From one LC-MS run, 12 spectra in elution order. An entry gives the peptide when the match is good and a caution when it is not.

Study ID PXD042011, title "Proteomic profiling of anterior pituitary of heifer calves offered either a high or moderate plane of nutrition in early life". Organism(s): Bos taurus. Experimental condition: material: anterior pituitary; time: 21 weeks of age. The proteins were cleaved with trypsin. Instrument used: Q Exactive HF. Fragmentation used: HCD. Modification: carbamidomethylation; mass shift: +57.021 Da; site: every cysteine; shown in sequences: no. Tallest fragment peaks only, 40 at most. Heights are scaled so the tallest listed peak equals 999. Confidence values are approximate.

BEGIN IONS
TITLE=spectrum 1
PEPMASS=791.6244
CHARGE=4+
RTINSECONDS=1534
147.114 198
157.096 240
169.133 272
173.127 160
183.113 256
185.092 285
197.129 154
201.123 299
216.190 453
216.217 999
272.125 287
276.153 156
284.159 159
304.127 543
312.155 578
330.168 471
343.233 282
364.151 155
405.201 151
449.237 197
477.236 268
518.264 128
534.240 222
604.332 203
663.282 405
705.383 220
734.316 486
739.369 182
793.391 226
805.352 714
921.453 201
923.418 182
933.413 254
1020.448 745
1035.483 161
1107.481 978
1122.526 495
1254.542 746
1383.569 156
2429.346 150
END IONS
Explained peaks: [(147.114, "y1"), (343.233, "y3"), (604.332, "y6"), (705.383, "y7"), (921.453, "y9"), (1035.483, "y10"), (1122.526, "y11"), (185.092, "b2"), (272.125, "b3"), (923.418, "b19^2+"), (157.096, "a2"), (284.159, "int SPV")]
Top candidate: SPSPSSPAAVNHHSSSDISPVSNESTSSSPVK
Confidence: fairly high, 90%
Other contenders: nothing close
Protein match: Peroxisomal membrane protein PEX14 (PEX14, A0AAA9S740)
Probable co-eluting peptide: LSEFSSQAAEEEEK (2+, m/z 792.36): b2 201.123, y2 276.153, b3 330.168, y3 405.201, b4 477.236, y4 534.240, y5 663.282, y6 734.316, y8 933.413, y9 1020.448, y10 1107.481, y11 1254.542

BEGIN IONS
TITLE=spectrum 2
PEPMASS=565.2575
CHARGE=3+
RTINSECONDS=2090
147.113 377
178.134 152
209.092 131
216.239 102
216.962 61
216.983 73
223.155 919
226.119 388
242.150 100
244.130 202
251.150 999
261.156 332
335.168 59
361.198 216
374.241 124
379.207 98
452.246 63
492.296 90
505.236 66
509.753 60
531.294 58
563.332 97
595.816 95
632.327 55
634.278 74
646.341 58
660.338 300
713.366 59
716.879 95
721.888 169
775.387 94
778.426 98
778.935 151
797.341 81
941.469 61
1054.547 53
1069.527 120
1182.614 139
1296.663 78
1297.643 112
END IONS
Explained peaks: [(505.236, "y4"), (634.278, "y5"), (797.341, "y6"), (335.168, "b5^2+")]
Top candidate: HMRFPPMYEENSR
Confidence: fairly high, 90%
Other contenders: nothing close
Protein match: Secretogranin-2 (SCG2, P20616)

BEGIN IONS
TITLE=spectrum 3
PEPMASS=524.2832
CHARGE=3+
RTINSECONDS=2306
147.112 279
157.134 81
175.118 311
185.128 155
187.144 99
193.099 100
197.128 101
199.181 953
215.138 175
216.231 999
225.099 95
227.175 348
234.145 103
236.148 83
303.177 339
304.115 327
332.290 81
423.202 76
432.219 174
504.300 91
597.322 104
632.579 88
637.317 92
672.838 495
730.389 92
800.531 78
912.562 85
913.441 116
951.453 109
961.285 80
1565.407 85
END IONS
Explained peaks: [(175.118, "y1"), (303.177, "y2"), (432.219, "y3"), (637.317, "y11^2+"), (672.838, "y12^2+"), (227.175, "b2"), (951.453, "y8-17"), (199.181, "a2"), (157.134, "int LA-28"), (185.128, "int LA")]
Top candidate: ILAASFPARPDEQR
Confidence: fairly high, 90%
Other contenders: nothing close
Protein match: Tensin 2 (TNS2, A0AAA9RZF9)

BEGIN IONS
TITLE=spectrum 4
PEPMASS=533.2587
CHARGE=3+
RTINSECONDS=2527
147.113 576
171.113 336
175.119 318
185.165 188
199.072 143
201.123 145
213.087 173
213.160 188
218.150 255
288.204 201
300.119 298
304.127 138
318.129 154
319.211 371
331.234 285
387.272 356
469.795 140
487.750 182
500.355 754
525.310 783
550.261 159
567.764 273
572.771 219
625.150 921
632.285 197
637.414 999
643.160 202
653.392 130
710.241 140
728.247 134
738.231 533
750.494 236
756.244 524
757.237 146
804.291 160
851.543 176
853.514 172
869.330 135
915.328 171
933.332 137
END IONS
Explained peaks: [(175.119, "y1"), (572.771, "y10^2+"), (171.113, "b2")]
Top candidate: LGAPDPEFDLHGSSR
Confidence: low, 60%
Other contenders: something unlisted, low, 40%

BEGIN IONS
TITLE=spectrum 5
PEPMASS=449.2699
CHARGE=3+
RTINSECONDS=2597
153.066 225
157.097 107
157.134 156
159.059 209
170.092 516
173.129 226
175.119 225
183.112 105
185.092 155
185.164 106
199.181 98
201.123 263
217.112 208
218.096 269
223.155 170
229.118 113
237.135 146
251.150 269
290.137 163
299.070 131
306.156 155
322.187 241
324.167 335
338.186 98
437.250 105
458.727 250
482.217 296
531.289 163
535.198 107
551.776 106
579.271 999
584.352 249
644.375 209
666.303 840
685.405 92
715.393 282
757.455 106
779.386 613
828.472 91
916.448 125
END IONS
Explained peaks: [(185.164, "a2")]
Top candidate: VLHASLQSILHK
Confidence: low, 60%
Other contenders: something unlisted, low, 40%
Probable co-eluting peptide: NMSVHLSPCFR (3+, m/z 449.88): y1 175.119, y2 322.187, y3 482.217, y4 579.271, y5 666.303, y6 779.386, y7 916.448

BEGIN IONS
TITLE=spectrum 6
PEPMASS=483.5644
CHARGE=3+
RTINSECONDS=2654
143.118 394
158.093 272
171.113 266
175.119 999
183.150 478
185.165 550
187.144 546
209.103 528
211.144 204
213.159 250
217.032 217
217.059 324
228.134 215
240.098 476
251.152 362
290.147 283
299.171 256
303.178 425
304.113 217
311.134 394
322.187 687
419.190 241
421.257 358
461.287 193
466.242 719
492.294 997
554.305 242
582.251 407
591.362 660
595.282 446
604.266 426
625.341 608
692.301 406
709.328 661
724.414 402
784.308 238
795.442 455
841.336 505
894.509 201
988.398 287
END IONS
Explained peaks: [(175.119, "y1"), (290.147, "y2"), (419.190, "y3"), (582.251, "y4"), (784.308, "y6"), (841.336, "y7"), (988.398, "y8"), (211.144, "b2"), (461.287, "b4"), (158.093, "y1-17"), (183.150, "a2")]
Top candidate: PLIHFGSDYEDR
Confidence: high, 99%
Other contenders: nothing close
Probable co-eluting peptide: AHLVAVFNEYQR (3+, m/z 482.92): b2 209.103, y2 303.178, b3 322.187, b4 421.257, y3 466.242, b5 492.294, b6 591.362, y4 595.282, y5 709.328

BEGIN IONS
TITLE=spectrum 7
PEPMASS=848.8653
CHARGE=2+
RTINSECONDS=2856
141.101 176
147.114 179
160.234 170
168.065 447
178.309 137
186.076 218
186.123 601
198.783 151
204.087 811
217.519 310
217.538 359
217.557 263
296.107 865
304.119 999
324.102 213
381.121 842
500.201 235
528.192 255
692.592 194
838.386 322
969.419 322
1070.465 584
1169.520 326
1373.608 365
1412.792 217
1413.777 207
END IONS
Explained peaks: [(147.114, "y1"), (838.386, "y8"), (969.419, "y9"), (1070.465, "y10"), (1169.520, "y11"), (1373.608, "y13"), (324.102, "b2"), (381.121, "b3"), (528.192, "b4"), (296.107, "a2")]
Top candidate: CYGFVTMSTSDEATK
Confidence: high, 99%
Other contenders: nothing close
Protein match: Scaffold attachment factor B2 (SAFB2, A0AAA9S1Z4)

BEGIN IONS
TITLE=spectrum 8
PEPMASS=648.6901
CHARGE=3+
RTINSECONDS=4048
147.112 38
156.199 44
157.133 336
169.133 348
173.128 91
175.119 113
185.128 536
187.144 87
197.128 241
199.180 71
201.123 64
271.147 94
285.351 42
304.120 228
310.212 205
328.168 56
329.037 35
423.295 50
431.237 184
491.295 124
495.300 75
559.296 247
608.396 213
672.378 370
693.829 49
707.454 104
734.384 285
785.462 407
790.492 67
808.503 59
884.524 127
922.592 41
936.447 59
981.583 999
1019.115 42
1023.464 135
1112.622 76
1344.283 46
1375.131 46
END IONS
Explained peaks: [(175.119, "y1"), (734.384, "y6"), (936.447, "y8"), (1023.464, "y9"), (495.300, "b5"), (608.396, "b6"), (707.454, "b7"), (808.503, "b8"), (790.492, "b8-18")]
Top candidate: RVAPALVTLSSDPEFSVR
Confidence: fairly high, 90%
Other contenders: nothing close
Protein match: RAB11-binding protein RELCH (RELCH, A0A3Q1M6S1)
Probable co-eluting peptide: ALMPVLLQGQAR (2+, m/z 648.88): b2 185.128, y4 431.237, y5 559.296, y6 672.378, y7 785.462, y9 981.583, y10 1112.622

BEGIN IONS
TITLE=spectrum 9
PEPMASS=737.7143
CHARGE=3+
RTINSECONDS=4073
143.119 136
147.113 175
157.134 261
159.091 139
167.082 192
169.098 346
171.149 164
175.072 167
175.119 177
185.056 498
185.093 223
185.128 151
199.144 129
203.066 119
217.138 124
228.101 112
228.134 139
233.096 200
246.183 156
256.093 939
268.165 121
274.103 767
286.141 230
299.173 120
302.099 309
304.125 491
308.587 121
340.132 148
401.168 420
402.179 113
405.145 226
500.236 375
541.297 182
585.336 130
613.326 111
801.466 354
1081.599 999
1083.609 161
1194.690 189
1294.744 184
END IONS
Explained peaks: [(147.113, "y1"), (1081.599, "y10"), (1194.690, "y11"), (203.066, "b2"), (274.103, "b3"), (405.145, "b4"), (185.056, "b2-18"), (256.093, "b3-18"), (175.072, "a2"), (157.134, "int LA-28"), (167.082, "int PS-18"), (171.149, "int VV-28"), (185.093, "int PS"), (185.128, "int LA"), (199.144, "int VV"), (228.134, "int QV"), (286.141, "int DAV"), (302.099, "int DDA"), (401.168, "int DDAV")]
Top candidate: DSAMIDDAVVIPSHQVTTLAK
Confidence: fairly high, 90%
Other contenders: nothing close
Protein match: Ankyrin 2 (ANK2, A0AAA9T728)

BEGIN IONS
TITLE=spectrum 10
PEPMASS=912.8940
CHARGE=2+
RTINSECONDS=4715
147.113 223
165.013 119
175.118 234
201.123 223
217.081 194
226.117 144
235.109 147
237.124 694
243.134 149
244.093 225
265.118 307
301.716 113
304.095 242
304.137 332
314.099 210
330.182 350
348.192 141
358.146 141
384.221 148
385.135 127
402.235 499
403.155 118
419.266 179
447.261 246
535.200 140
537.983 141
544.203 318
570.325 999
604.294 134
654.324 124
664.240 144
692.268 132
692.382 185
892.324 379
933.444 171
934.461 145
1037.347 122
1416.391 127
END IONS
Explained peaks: [(535.200, "y5"), (664.240, "y6"), (892.324, "y8"), (201.123, "b2"), (348.192, "b3"), (447.261, "b4"), (244.093, "y2-18"), (330.182, "b3-18"), (419.266, "a4"), (358.146, "int EPM"), (544.203, "int PMEAD")]
Top candidate: LSFVLEDEPMEADSEN
Confidence: fairly high, 90%
Other contenders: nothing close
Protein match: Erlin-2 (ERLIN2, Q1RMU4)

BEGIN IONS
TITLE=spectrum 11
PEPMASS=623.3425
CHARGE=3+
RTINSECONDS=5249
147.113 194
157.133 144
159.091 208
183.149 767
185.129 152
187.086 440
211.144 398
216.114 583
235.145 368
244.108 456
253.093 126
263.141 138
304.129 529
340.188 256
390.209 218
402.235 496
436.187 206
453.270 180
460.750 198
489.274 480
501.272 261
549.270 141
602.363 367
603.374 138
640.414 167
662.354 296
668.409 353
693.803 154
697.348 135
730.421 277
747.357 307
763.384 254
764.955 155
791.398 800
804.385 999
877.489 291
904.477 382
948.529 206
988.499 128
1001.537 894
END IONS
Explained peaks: [(390.209, "y4"), (489.274, "y5"), (602.363, "y6"), (730.421, "y7"), (877.489, "y8"), (948.529, "y9"), (668.409, "b6"), (460.750, "b8^2+"), (640.414, "a6")]
Top candidate: DRLGLIHDAFQLVSAGR
Confidence: fairly high, 90%
Other contenders: nothing close
Protein match: Endoplasmic reticulum aminopeptidase 2 (ERAP2, A6QPT7)
Probable co-eluting peptide: GWPLELICEK (2+, m/z 622.82): y1 147.113, b2 244.108, y3 436.187, y4 549.270, y5 662.354, y6 791.398, y7 904.477, y8 1001.537

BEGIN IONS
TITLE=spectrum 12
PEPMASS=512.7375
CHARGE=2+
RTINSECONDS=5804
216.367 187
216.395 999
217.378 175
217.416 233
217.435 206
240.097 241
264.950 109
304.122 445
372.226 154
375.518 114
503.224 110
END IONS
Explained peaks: [(503.224, "b4")]
Top candidate: EEMLDIM(+15.99)K
Confidence: very low, 30%
Other contenders: EEM(+15.99)LDIMK, very low, 25%; something unlisted, low, 45%
The fragments leave the site open.